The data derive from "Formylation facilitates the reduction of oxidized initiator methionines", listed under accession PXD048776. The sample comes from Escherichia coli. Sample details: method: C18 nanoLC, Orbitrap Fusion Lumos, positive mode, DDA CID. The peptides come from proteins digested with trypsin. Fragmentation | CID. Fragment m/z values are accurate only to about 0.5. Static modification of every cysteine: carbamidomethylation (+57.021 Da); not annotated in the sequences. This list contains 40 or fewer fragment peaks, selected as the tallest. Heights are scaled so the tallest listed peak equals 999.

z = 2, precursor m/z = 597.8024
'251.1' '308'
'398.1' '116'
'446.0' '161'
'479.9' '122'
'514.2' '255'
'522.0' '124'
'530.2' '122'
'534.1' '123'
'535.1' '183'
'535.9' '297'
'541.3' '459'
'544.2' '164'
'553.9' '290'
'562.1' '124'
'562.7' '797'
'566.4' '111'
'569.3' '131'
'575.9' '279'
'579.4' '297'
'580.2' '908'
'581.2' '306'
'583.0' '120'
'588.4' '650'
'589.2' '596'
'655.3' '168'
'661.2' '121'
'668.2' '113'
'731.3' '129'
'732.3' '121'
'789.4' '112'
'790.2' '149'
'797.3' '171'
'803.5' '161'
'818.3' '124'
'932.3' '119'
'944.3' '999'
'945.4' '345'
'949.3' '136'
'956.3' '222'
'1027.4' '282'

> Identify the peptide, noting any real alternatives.
1. LHFEYVVCK (very strong, 98%)

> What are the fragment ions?
b2 at 251.1, b3 at 398.1, y8^2 at 541.3, precursor-H2O^2 at 588.4, y5 at 668.2, b6 at 789.4, y6 at 797.3, y7 at 944.3, y7 iso1 at 945.4

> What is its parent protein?
Putative glycosyltransferase WbbK (wbbK, P37751), residues 70 to 78.

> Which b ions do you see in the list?
b2, b3 and b6.